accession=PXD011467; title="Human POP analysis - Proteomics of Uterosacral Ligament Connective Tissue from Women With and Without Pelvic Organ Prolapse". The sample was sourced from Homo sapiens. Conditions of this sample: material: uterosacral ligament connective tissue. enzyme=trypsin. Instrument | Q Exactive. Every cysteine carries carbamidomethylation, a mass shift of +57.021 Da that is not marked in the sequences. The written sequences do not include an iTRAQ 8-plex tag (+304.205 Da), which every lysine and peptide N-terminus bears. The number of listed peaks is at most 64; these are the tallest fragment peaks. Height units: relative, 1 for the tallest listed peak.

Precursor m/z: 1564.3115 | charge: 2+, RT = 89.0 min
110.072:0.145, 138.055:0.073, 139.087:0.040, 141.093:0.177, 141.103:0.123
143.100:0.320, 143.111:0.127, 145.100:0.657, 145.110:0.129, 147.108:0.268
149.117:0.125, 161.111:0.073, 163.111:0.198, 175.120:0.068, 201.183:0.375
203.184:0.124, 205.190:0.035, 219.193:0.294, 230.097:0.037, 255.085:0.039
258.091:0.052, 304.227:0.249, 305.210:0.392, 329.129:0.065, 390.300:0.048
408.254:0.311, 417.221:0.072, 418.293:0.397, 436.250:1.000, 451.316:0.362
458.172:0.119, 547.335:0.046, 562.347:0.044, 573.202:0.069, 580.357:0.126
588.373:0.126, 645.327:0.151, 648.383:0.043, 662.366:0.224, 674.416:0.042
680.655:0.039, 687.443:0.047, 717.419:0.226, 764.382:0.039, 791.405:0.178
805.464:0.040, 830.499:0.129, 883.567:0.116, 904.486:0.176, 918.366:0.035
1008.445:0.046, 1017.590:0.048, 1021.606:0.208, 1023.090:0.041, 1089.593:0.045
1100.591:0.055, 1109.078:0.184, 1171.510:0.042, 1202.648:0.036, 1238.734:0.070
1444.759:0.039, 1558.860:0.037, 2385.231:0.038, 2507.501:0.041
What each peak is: y1 +K at 451.316, y2 +H at 588.373, y3 +V at 687.443, y5 +PV at 883.567, b1 +I at 418.293, b2 +E at 547.335, b3 +D at 662.366, b4 +E at 791.405, b5 +L at 904.486, b7-18 at 1100.591, a1 at 390.300, H immonium at 110.072, intact tag at 305.210
Potential peptides:
#1 IEDELITFVCETASATCPVVHK: high
Explained intensity: 25%; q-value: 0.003; Organism: Homo sapiens; Neutral mass: 3126.608 Da; Order not shown by the fragments: I6-C17, P18-V19
Probably co-isolated: MPCAEDYLSVVLNQLCVLHEK, charge 2, m/z 1563.82; its peaks: y2 at 580.357, y3 at 717.419, y4 at 830.499, b6 at 1008.445, y6 at 1089.593